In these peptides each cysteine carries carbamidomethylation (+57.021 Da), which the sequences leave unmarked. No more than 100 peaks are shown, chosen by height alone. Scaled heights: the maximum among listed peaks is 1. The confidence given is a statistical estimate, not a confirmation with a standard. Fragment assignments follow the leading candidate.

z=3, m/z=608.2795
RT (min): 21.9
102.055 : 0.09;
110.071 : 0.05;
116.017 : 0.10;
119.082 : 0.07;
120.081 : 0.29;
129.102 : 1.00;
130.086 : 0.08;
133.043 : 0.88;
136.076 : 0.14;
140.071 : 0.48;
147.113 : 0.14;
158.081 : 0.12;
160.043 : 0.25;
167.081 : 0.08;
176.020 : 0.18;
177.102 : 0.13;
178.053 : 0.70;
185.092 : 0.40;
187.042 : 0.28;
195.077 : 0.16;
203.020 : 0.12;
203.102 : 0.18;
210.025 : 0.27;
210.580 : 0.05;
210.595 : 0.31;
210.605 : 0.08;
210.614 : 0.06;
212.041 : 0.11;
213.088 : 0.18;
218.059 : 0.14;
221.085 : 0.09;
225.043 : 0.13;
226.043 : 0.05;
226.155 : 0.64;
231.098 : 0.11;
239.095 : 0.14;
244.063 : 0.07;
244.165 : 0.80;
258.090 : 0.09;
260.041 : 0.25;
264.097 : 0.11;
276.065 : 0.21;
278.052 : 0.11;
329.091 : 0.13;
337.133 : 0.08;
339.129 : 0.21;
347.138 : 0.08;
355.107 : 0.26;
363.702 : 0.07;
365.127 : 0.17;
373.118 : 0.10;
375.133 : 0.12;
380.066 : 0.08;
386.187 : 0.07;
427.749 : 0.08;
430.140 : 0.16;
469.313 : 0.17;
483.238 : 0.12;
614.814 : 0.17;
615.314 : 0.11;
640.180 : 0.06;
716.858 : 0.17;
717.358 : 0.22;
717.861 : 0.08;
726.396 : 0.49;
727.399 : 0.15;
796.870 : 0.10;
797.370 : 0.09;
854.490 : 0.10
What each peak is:
mz,ion
147.113,y1
244.165,y2
469.313,y4
726.396,y6
363.702,y6++
854.490,y7
427.749,y7++
614.814,y10++
716.858,y12++
796.870,y13++
231.098,b2
129.102,y1-H2O
130.086,y1-NH3
226.155,y2-H2O
213.088,b2-H2O
373.118,b3-H2O
430.140,b4-H2O
102.055,a1
203.102,a2
365.127,internal CGF
375.133,internal CDV
386.187,internal KPC
483.238,internal KPCP
120.081,immonium F
133.043,immonium C(cam)
615.314,y10++ isotope
717.358,y12++ isotope
717.861,y12++ 2nd isotope
727.399,y6 isotope
797.370,y13++ isotope
Candidate: ETCGFCDVKPCPKPK
Conf.: very high, 99%
Modifications: only the fixed ones; Calculated monoisotopic mass: 1821.8212 Da; Precursor error: -2.5 ppm; Matched intensity: 53%; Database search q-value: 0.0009; Precursor neutral mass: 1821.817 Da; Stretches of unproven order: E1-T2, G4-F5, C6-V8, P10-C11, P12-K13

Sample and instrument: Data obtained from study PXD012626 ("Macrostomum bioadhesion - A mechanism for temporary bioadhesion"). Organism: Macrostomum lignano. Sample details: strain: DV1; material: adhesive footprints. Enzymatic digestion was performed using trypsin. Mass spectrometer Q Exactive, fragmentation HCD.